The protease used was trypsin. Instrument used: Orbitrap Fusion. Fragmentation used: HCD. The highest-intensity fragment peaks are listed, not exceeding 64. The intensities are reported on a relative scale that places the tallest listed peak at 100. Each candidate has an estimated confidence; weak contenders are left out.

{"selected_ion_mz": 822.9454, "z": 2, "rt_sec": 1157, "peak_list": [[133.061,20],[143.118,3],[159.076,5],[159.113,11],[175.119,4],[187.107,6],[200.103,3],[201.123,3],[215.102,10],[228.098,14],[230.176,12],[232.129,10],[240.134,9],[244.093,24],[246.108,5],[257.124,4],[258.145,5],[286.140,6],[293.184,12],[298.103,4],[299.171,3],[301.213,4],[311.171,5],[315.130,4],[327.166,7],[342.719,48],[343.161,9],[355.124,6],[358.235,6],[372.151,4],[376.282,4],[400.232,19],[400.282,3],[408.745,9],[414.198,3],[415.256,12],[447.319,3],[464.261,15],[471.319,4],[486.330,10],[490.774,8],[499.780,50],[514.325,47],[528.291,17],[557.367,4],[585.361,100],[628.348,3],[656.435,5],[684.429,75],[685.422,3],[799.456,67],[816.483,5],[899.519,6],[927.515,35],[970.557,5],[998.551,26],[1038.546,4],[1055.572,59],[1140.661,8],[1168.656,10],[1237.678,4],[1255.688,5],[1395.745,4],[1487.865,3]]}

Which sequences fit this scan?
[TMT6plex]-GAGVAVDQAGLSASVN, almost certain, 99%

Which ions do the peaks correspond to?
585.36,b5
684.43,b6
799.46,b7
1055.57,b10
514.33,b4
927.52,b8
998.55,b9
244.09,int(DQ)
133.06,y1
228.10,int(SAS-H2O)
415.26,b3
159.11,int(SV-CO)
1168.66,b11
486.33,a4
215.10,y2-NH3
232.13,y2
240.13,int(GLS-H2O)
343.16,int(VDQ)
1140.66,a11
187.11,int(SV)
286.14,int(AVD)
899.52,a8
358.24,b2
656.44,a6
970.56,a9
159.08,int(SA)
1255.69,b12
246.11,int(SAS)
258.15,int(GLS)
557.37,a5
1395.75,b14-H2O
257.12,int(QAG)
315.13,int(DQA)
1038.55,b10-NH3
372.15,int(DQAG)
1237.68,b12-H2O
200.10,int(QA)
201.12,int(LS)
299.17,int(AGVA)
414.20,int(AVDQ)

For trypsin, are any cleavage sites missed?
None were missed.

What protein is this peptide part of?
Large ribosomal subunit protein uL1 (rplA, P0A7L2), residues 219 to 234.